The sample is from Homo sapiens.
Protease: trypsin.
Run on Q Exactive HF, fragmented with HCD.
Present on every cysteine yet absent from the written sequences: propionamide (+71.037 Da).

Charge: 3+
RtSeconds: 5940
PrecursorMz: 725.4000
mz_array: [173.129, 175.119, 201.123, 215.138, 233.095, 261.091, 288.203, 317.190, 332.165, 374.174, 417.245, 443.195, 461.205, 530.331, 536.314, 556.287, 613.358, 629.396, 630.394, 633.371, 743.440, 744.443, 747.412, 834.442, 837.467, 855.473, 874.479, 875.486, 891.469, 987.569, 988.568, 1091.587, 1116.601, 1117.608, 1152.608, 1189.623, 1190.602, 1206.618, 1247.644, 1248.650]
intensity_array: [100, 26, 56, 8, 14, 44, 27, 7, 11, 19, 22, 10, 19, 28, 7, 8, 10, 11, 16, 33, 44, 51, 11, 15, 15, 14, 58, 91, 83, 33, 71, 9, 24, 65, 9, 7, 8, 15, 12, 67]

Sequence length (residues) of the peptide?
19 residues long.

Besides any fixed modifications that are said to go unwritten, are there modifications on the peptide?
The answer is no.

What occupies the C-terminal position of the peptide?
The residue is arginine (R).

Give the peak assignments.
{"175.119": "y1", "536.314": "y4", "633.371": "y5", "317.190": "y5++", "747.412": "y6", "834.442": "y7", "891.469": "y8", "1091.587": "y10", "1206.618": "y11", "613.358": "b5", "855.473": "b7", "837.467": "b7-H2O", "1152.608": "b10-H2O", "215.138": "a2"}

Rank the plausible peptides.
EIKLEELIDSLGSNPFLTR
Match probability: 99%

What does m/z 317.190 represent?
Assignment for m/z 317.190: y5++, i.e. the last 5 residues (PFLTR), charge 2+.

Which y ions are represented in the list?
y1, y4, y5, y6, y7, y8, y10 and y11.

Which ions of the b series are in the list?
b5 and b7.